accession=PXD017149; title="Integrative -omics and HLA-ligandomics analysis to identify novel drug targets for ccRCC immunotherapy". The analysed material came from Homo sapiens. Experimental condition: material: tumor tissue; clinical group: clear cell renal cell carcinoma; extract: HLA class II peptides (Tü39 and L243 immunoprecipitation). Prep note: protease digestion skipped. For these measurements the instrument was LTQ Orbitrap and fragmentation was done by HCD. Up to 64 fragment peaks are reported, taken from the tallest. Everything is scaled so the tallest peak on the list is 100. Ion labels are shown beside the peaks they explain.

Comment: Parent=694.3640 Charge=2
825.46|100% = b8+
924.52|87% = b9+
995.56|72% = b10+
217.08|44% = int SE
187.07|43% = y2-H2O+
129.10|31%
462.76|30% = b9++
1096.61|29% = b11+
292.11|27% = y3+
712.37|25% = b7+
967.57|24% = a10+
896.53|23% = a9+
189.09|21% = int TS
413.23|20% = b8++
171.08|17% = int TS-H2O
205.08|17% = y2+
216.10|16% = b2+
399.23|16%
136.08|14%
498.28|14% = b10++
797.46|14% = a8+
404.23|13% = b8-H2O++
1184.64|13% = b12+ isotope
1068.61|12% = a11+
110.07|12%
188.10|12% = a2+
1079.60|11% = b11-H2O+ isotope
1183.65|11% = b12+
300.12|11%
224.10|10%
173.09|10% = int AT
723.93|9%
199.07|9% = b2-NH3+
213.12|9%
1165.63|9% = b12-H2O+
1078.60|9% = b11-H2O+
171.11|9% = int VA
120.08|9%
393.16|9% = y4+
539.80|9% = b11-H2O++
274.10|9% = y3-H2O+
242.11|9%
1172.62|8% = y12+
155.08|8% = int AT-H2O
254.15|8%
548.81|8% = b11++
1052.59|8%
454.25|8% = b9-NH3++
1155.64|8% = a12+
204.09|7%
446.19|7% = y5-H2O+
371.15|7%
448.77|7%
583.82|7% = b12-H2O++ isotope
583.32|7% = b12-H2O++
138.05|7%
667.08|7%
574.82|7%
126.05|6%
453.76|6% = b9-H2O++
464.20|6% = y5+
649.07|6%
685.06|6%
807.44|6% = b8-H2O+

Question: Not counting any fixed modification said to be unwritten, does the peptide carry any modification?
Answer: No modification to report.

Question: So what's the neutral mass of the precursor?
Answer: 1386.713 Da, from (m/z − 1.00728) × 2.

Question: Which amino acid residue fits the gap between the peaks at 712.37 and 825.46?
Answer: Taking the difference yields 113.09, in agreement with leucine or isoleucine (L/I), residue mass 113.08.

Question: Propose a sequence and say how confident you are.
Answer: NTPRAATIVATSEG [99%]

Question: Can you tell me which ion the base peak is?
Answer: The signal at m/z 825.46 is annotated b8+: the first 8 residues (NTPRAATI), charge 1+.

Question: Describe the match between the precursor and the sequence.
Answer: Referenced to the computed m/z of 694.3624, the error is +2.3 ppm.

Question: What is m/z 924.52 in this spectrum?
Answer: m/z 924.52 is labelled b9+, which refers to the first 9 residues (NTPRAATIV), charge 1+.